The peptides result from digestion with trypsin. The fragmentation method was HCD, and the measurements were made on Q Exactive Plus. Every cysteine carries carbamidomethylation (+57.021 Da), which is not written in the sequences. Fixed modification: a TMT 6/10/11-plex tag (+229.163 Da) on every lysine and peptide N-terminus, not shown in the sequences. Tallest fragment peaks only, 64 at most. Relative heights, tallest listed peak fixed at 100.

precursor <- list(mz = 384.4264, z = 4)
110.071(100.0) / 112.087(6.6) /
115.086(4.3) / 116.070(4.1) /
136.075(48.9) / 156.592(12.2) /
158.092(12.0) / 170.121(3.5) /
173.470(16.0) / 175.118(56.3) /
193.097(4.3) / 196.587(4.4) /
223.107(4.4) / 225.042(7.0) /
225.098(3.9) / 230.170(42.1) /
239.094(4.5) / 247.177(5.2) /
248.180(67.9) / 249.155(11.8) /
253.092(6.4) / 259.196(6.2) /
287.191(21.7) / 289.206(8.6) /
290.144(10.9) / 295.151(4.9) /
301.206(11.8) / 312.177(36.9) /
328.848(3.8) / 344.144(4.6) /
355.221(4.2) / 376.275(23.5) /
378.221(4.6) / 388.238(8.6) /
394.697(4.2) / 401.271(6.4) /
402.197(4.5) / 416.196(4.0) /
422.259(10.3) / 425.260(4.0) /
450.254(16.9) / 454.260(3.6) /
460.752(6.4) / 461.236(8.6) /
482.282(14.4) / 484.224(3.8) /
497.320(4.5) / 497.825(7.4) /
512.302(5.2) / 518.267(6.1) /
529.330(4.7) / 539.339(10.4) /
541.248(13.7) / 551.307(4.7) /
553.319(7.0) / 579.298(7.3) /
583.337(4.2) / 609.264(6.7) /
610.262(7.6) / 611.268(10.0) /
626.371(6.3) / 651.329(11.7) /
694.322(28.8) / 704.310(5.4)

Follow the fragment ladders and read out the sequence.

With m/z 384.4264 and charge 4+, the precursor has a neutral mass of 1533.676 Da.

Start at 19.018 (water plus a proton) and follow the y series from the C-terminus:
y1 175.118: +156.100 = R
y2 312.177: +137.059 = H
y4 484.224: +172.047 = maybe D + G; order not shown
y5 541.248: +57.024 = G
y6 704.310: +163.062 = Y
From: last y ion; to: whole peptide (MH+); difference: 830.37 = a gap of unknown composition

b ions in order from the N-terminus, measured from a proton (1.007):
b1 287.191: +286.184 = G with the terminal +229.16
b2 450.254: +163.063 = Y
b3 579.298: +129.044 = E
b4 694.322: +115.024 = D

b 694.322 plus y 704.310 differs from the neutral mass plus two protons by 137.06 = H

Result: GYEDHYG[gap 172.047]HR, incomplete where a mass is shown.

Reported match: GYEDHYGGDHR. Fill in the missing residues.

172.047 = GD (calculated 172.048)
Peptide mass: 1533.680 Da (calculated).

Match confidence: almost certain
Identified fragments:
175.118	y1
312.177	y2
156.592	y2^2
484.224	y4
541.248	y5
704.310	y6
287.191	b1
450.254	b2
579.298	b3
694.322	b4
416.196	b5^2
158.092	y1-17
295.151	y2-17
344.144	y6-17^2
259.196	a1
422.259	a2
551.307	a3
225.098	DH-28 internal
253.092	DH internal
110.071	immonium H
112.087	immonium R-17
136.075	immonium Y
230.170	whole tag